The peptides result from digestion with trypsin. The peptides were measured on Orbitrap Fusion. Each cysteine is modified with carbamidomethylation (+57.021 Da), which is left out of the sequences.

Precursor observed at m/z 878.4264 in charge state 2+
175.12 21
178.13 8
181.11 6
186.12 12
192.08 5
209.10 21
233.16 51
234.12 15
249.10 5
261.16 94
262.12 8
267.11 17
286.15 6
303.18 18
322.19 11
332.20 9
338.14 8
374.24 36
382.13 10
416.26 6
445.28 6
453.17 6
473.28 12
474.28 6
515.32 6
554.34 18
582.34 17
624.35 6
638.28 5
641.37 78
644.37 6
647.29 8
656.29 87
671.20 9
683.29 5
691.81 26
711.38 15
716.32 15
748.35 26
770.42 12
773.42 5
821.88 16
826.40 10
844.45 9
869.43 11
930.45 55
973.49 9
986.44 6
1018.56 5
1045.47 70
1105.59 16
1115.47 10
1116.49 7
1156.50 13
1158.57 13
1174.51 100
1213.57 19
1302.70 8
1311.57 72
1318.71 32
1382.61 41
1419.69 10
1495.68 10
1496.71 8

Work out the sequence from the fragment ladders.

Converting the precursor at m/z 878.4264 (2+) to neutral mass gives 1754.838 Da.

y series from the C-terminal end, starting value H2O + H+ (19.018):
y1 175.12: +156.10 = R
y? 303.18: +128.06 = a gap that may be Q, or A + G (this step gives no order)
y? 416.26: +113.08 = L/I
y? 473.28: +57.02 = G
y? 641.37: +168.09 = a gap that may be A + P (this step gives no order)
y? 770.42: +129.05 = E
y? 930.45: +160.03 = C(+57.02)
y? 1045.47: +115.02 = D
y? 1174.51: +129.04 = E
y? 1311.57: +137.06 = H
y? 1382.61: +71.04 = A
y? 1495.68: +113.07 = L/I
Taking the last y ion from MH+ leaves 260.17 = a gap that may be F + L/I (this step gives no order)

We read the b series from the N-terminus, starting from a proton (1.007):
b2 261.16: +260.15 = a gap that may be F + L/I (this step gives no order)
b3 374.24: +113.08 = L/I
b4 445.28: +71.04 = A
b5 582.34: +137.06 = H
b6 711.38: +129.04 = E
b7 826.40: +115.02 = D
b8 986.44: +160.04 = C(+57.02)
b9 1115.47: +129.03 = E

What the steps support is (260.15 Da)LAHEDCE(168.09 Da)GL(128.06 Da)R; they leave the rest open. Mass does not tell L from I, so L stands for either.

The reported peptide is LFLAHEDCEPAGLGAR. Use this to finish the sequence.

- LF: calculated 260.152, observed 260.15
- PA: calculated 168.090, observed 168.09
- GA: calculated 128.059, observed 128.06
Total: 1754.841 Da calculated, 1754.838 Da from the precursor.

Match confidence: 99%
Marked peaks:
y1	175.12
int AH-28	181.11
int AH	209.10
a2	233.16
int HE-18	249.10
b2	261.16
int HE	267.11
y3-17	286.15
y3	303.18
int LAH	322.19
int FLA	332.20
int AHE	338.14
b3	374.24
int HED	382.13
y4	416.26
b4	445.28
int AHED	453.17
y5	473.28
a5	554.34
b5	582.34
y7-17	624.35
y7	641.37
y12-18^2+	647.29
y12^2+	656.29
y13-17^2+	683.29
y13^2+	691.81
b6	711.38
y14^2+	748.35
y8	770.42
y15^2+	821.88
b7	826.40
prec-18^2+	869.43
y9	930.45
b8	986.44
y10	1045.47
b9	1115.47
y11-18	1156.50
y11	1174.51
y12	1311.57
y13	1382.61
y14	1495.68